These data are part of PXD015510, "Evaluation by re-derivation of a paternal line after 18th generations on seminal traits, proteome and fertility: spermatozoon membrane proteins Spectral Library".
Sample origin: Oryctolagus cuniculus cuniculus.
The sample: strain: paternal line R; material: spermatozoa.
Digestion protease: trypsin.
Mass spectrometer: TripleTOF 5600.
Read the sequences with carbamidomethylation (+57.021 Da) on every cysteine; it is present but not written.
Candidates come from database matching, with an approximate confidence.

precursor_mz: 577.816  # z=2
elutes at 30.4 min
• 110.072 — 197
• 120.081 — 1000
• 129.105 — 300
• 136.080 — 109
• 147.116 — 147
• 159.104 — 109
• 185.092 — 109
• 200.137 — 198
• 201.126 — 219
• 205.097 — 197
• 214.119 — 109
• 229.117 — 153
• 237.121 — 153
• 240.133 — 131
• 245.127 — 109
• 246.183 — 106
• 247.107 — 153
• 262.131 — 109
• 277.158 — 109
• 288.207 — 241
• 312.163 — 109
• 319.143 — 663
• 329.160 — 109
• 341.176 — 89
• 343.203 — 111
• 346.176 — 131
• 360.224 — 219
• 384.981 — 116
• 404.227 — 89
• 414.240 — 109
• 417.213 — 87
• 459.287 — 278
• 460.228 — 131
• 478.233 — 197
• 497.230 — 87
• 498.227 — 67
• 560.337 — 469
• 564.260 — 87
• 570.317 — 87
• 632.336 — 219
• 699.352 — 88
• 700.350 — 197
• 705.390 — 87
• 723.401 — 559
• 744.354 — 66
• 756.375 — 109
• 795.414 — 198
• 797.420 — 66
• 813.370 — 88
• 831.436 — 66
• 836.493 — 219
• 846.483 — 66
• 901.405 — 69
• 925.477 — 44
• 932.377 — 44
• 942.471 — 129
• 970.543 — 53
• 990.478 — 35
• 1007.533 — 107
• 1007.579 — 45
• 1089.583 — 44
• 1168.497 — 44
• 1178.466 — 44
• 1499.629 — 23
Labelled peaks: y2 +VK at 246.183, y3 +N at 360.224, y4 +V at 459.287, y5 +T at 560.337, y6 +Y at 723.401, y7 +I at 836.493, y9 +GN at 1007.533, b2 +FG at 205.097, b3 +N at 319.143, b7 at 795.414, y3-17 at 343.203, y6-18 at 705.390, int(VN) at 214.119, int(YTVN) at 478.233, Imm-F at 120.081
Possible identities:
  FGNIYTVNVK [confident, 99%]
Modifications: none
Share of listed intensity explained: 46%